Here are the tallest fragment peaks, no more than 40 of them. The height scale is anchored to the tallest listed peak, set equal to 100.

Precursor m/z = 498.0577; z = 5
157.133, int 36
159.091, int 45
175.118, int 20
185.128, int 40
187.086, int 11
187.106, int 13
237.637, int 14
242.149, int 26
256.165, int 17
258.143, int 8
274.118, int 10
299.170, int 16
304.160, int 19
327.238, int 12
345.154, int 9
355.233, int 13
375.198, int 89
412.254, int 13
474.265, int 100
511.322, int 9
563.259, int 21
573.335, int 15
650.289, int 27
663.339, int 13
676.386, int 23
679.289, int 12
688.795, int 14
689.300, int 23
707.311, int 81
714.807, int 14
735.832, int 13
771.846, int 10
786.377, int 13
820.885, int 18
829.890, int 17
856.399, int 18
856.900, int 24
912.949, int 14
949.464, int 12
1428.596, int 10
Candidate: LAAVLPVHTHFDHAMDSAVVAER (prob. 0.90)
Modifications: none | Intensity explained: 44% | Bonds covered: 8 of 22 | Protein: Metallo-beta-lactamase superfamily protein (MSMEG_6071, A0R555) | Species: Mycolicibacterium smegmatis | Stretches of unproven order: L1-A2, L5-A18
Peak assignments:
157.133, int 36 [a(2)+]
159.091, int 45 [n/a]
175.118, int 20 [y(1)+]
185.128, int 40 [b(2)+]
187.086, int 11 [n/a]
187.106, int 13 [n/a]
237.637, int 14 [y(4)++]
242.149, int 26 [n/a]
256.165, int 17 [b(3)+]
258.143, int 8 [internal SAV]
274.118, int 10 [n/a]
299.170, int 16 [n/a]
304.160, int 19 [y(2)+]
327.238, int 12 [a(4)+]
345.154, int 9 [n/a]
355.233, int 13 [b(4)+]
375.198, int 89 [y(3)+]
412.254, int 13 [n/a]
474.265, int 100 [y(4)+]
511.322, int 9 [n/a]
563.259, int 21 [n/a]
573.335, int 15 [y(5)+]
650.289, int 27 [n/a]
663.339, int 13 [n/a]
676.386, int 23 [n/a]
679.289, int 12 [n/a]
688.795, int 14 [n/a]
689.300, int 23 [n/a]
707.311, int 81 [n/a]
714.807, int 14 [n/a]
735.832, int 13 [n/a]
771.846, int 10 [n/a]
786.377, int 13 [n/a]
820.885, int 18 [n/a]
829.890, int 17 [n/a]
856.399, int 18 [n/a]
856.900, int 24 [n/a]
912.949, int 14 [b(17)-H2O++]
949.464, int 12 [n/a]
1428.596, int 10 [n/a]
Likely also present: LQGIVSWGSGC(+57.02)AQK, charge 3, m/z 497.58; its peaks: 242.149: b(2)+; 299.170: b(3)+; 412.254: b(4)+; 511.322: b(5)+; 563.259: y(5)+; 650.289: y(6)+; 707.311: y(7)+

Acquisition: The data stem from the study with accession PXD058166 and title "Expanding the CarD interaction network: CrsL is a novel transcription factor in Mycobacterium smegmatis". The sample was sourced from Mycolicibacterium smegmatis. Sample conditions: material: cells; genotype: wild type (untagged); time: stationary phase (24 h); medium: Middlebrook 7H9 with 0.2% glycerol and 0.05% Tween 80; extract: anti-FLAG immunoprecipitation eluate. Protease used: trypsin. Instrument = Orbitrap Fusion Lumos; fragmentation = HCD.